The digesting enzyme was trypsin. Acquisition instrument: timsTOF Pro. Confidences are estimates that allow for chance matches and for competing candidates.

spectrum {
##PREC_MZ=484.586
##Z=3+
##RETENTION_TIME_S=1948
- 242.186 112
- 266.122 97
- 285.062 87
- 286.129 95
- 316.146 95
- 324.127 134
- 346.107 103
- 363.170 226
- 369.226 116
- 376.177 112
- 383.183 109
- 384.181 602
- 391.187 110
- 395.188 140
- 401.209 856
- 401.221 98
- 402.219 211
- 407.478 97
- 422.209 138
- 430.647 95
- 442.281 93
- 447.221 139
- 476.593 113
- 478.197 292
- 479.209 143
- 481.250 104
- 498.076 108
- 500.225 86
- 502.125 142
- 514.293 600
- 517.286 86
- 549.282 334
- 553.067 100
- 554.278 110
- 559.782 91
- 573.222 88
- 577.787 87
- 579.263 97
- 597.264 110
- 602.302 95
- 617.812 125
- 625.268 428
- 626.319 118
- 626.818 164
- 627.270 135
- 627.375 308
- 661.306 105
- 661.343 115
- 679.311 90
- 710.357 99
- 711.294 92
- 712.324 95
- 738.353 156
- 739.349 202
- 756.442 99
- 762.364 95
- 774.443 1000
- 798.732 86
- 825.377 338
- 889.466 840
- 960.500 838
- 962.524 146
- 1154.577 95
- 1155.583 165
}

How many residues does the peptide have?
13 residues.

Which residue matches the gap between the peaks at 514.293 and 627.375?
Difference 113.082, in line with leucine or isoleucine (L/I) (residue mass 113.084).

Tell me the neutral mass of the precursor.
A neutral mass of 1450.736 Da follows from (m/z − 1.00728) × 3.

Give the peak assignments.
401.209 [y3+], 514.293 [y4+], 627.375 [y5+], 774.443 [y6+], 889.466 [y7+], 960.500 [y8+], 549.282 [y9++], 1154.577 [y10+], 577.787 [y10++], 626.319 [y11++], 825.377 [b8+], 384.181 [y3-NH3+], 266.122 [int. GHA], 324.127 [int. HAD], 363.170 [int. PGHA], 447.221 [int. ADFI], 478.197 [int. PGHAD], 625.268 [int. PGHADF], 626.818 [y11++ 13C]

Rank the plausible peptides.
LSPGHADFILPER, 0.99

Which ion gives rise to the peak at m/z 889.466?
The m/z 889.466 peak is y7+, meaning the last 7 residues (DFILPER), charge 1+.

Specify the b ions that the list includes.
b8.

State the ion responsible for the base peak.
The peak at m/z 774.443 is the ion y6+, which here means the last 6 residues (FILPER), charge 1+.

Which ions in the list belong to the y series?
y3, y4, y5, y6, y7, y8, y9, y10 and y11.